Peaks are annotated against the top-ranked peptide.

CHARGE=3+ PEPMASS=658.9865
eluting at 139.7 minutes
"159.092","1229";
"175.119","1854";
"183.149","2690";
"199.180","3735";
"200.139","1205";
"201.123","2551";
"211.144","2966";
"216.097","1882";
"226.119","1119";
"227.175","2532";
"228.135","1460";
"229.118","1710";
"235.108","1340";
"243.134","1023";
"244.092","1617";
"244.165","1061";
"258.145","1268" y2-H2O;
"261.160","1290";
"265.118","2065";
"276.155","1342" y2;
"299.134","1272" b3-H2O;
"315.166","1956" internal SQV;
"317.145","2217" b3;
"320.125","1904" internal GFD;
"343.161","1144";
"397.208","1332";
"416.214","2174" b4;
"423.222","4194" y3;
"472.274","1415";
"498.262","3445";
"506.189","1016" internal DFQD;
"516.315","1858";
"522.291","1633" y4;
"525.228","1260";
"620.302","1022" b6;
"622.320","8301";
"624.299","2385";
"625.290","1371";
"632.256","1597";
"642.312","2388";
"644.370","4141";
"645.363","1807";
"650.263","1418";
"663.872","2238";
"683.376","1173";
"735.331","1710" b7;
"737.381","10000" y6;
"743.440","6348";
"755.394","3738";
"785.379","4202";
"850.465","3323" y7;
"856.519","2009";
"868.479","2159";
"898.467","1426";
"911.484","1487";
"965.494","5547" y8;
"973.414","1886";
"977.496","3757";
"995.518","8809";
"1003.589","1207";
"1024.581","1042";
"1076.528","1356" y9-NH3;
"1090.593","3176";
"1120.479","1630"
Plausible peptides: {"TSQVGFDFQDISQVFEK": "near certain"}
PTMs: none; Calculated mass: 1973.9371 Da; Precursor mass error: +0.3 ppm; Share of listed intensity explained: 27%; Taxon: Aquifex aeolicus; Residues the ladder does not order: T1-Q3, G5-F6, F8-Q9, S12-Q13, E16-K17
Probably co-isolated: VGGGM[+15.9949]TMPPEFIVQEVLR/3 at m/z 659.34, with y1 175.12, y4 516.32, y5 644.37, b7 650.26, y6 743.44, y7 856.52, b10 973.41, y8 1003.59, b11 1120.48

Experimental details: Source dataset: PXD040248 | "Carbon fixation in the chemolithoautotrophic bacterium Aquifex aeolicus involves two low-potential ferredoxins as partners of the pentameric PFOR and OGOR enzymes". Species sampled: Aquifex aeolicus. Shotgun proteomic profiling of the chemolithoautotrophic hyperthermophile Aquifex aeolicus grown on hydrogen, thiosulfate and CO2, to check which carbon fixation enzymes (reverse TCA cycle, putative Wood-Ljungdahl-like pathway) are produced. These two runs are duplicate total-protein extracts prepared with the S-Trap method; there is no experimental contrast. Conditions of this sample: strain: VF5; material: cells; medium: SME mineral medium with thiosulfate under H2/CO2; time: late exponential phase; extract: total protein extract (5% SDS), S-Trap digestion. Digestion: trypsin. Acquisition: HCD on Q Exactive.